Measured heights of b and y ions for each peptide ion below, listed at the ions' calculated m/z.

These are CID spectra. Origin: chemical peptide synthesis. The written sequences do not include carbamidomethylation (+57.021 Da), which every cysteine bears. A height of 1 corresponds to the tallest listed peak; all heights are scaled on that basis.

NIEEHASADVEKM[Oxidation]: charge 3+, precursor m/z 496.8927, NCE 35
(166.053,0.020)[y1] (228.134,0.120)[b2] (261.633,0.020)[y4^2+] (294.148,0.020)[y2]
(319.147,0.020)[y5^2+] (354.665,0.020)[y6^2+] (357.177,0.020)[b3] (391.177,0.020)[b7^2+]
(423.191,0.110)[y3] (426.696,0.030)[b8^2+] (433.700,0.020)[y8^2+] (484.209,0.030)[b9^2+]
(502.229,0.020)[y9^2+] (522.259,0.060)[y4] (533.744,0.040)[b10^2+] (566.751,0.090)[y10^2+]
(623.278,0.080)[b5] (631.272,1.000)[y11^2+] (637.286,0.070)[y5] (662.312,0.030)[b12^2+]
(687.814,0.060)[y12^2+] (708.323,0.030)[y6] (795.355,0.020)[y7] (967.412,0.010)[b9]

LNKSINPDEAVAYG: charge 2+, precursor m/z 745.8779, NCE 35
(228.134,0.010)[b2] (239.103,0.120)[y2] (310.140,0.150)[y3] (356.229,0.040)[b3]
(409.208,0.050)[y4] (443.261,0.050)[b4] (480.245,0.050)[y5] (506.259,0.020)[b9^2+]
(541.777,0.050)[b10^2+] (556.345,0.220)[b5] (591.312,0.100)[b11^2+] (609.288,0.140)[y6]
(626.830,0.570)[b12^2+] (632.314,0.040)[y12^2+] (670.388,0.790)[b6] (689.336,0.080)[y13^2+]
(708.362,1.000)[b13^2+] (724.315,0.200)[y7] (767.441,0.040)[b7] (821.368,0.790)[y8]
(882.468,0.110)[b8] (935.411,0.240)[y9] (1011.511,0.140)[b9] (1048.495,0.020)[y10]
(1082.548,0.150)[b10] (1135.527,0.050)[y11] (1181.616,0.610)[b11] (1252.653,0.600)[b12]
(1263.622,0.030)[y12]

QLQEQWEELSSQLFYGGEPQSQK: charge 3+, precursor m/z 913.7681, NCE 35
(358.682,0.020)[y6^2+] (362.203,0.100)[y3] (370.208,0.020)[b3] (387.193,0.010)[y7^2+]
(490.262,0.010)[y4] (497.235,0.040)[y9^2+] (499.251,0.040)[b4] (570.770,0.080)[y10^2+]
(587.315,1.000)[y5] (627.310,0.150)[b5] (691.341,0.030)[y12^2+] (716.357,0.220)[y6]
(734.857,0.070)[y13^2+] (773.379,0.350)[y7] (778.373,0.070)[y14^2+] (813.389,0.160)[b6]
(830.400,0.750)[y8] (834.915,0.090)[y15^2+] (899.436,0.090)[y16^2+] (942.432,0.130)[b7]
(963.958,0.040)[y17^2+] (993.464,0.390)[y9] (1056.997,0.070)[y18^2+] (1071.474,0.180)[b8]
(1121.027,0.040)[y19^2+] (1140.532,0.300)[y10] (1184.558,0.440)[b9] (1185.548,0.210)[y20^2+]
(1249.577,0.040)[y21^2+] (1253.616,0.110)[y11] (1271.590,0.160)[b10] (1306.119,0.030)[y22^2+]
(1358.622,0.040)[b11] (1381.675,0.010)[y12] (1468.707,0.050)[y13] (1486.681,0.090)[b12]
(1599.765,0.110)[b13] (1746.833,0.070)[b14] (1909.897,0.030)[b15]